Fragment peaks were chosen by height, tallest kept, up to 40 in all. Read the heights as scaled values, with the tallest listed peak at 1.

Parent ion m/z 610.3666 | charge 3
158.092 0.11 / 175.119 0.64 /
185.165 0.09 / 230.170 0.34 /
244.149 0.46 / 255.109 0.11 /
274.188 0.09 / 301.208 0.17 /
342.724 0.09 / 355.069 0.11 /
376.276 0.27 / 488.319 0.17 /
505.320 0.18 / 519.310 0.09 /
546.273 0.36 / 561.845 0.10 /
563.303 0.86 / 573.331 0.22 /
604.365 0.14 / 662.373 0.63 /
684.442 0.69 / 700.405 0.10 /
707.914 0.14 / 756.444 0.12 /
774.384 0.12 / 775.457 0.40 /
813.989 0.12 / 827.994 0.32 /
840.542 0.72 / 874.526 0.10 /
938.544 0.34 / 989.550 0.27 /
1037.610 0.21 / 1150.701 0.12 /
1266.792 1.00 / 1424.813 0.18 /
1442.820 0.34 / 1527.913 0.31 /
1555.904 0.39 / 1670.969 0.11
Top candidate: (+229.16)-AFDVLVDRPVTLVR
Estimated confidence: 0.99
Mass error: +0.3 ppm
Matched intensity: 79%
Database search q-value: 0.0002
Protein: NADH dehydrogenase [ubiquinone] 1 beta subcomplex subunit 10 (NDUFB10, A0A8C0NYV9)
Location: 36-49
Observed mass: 1828.078 Da
Ions assigned: y1-NH3 = 158.092, y1 = 175.119, cleaved tag = 230.170, y2 = 274.188, b1 = 301.208, y6++ = 342.724, y4 = 488.319, y9-NH3++ = 519.310, b3 = 563.303, b8++ = 573.331, precursor-H2O+++ = 604.365, b4 = 662.373, y6 = 684.442, b5 = 775.457, b13++ = 827.994, y7 = 840.542, b6 = 874.526, y8-NH3 = 938.544, b7 = 989.550, y9-NH3 = 1037.610, y10-NH3 = 1150.701, y11 = 1266.792, b11-H2O = 1424.813, b11 = 1442.820, a12 = 1527.913, b12 = 1555.904

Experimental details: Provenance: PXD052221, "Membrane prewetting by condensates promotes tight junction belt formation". Species sampled: Canis lupus familiaris. Conditions of this sample: strain: MDCK-II. Cleavage enzyme: trypsin. Instrument used: Orbitrap Fusion Lumos.